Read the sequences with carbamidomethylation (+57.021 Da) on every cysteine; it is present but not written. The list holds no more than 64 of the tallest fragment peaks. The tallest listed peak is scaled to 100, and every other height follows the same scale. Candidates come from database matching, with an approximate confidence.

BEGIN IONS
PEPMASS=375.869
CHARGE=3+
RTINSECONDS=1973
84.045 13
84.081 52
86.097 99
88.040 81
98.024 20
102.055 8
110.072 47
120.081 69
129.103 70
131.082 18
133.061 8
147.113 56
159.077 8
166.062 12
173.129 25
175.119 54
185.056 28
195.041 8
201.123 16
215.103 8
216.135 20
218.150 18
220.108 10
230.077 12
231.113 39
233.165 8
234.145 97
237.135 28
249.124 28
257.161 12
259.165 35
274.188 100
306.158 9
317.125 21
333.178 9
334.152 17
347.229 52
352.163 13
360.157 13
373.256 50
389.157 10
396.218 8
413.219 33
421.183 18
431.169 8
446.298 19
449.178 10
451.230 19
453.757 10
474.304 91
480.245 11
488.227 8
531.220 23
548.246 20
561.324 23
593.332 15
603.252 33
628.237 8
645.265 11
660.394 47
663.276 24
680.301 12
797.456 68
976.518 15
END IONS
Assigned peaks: 147.113 y1+, 234.145 y2+, 347.229 y3+, 446.298 y4+, 561.324 y5+, 660.394 y6+, 797.456 y7+, 230.077 b2+, 680.301 b6+, 129.103 y1-H2O+, 216.135 y2-H2O+, 449.178 b4-NH3+, 548.246 b5-NH3+, 663.276 b6-NH3+, 88.040 a1+, 352.163 HVD internal, 451.230 VHVD internal, 84.081 immonium K-NH3, 86.097 immonium L/I, 110.072 immonium H
Sequence: DNVHVDVLSK
Match confidence: almost certain
Theoretical neutral mass: 1124.5826 Da
Share of listed intensity explained: 46%
Bonds covered: 8 of 9
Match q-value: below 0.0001
Protein: PTS fructose transporter subunit IIC (fruA, A0A0B7GV04)
Position in protein: 110-119
Neutral mass: 1124.585 Da
Order not fixed by the main ion series: D1-N2

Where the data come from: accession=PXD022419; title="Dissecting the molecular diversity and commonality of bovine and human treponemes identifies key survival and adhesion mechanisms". The sample: organism: Treponema phagedenis; material: cell pellet. Proteins were subjected to digestion with trypsin. Recorded on Q Exactive.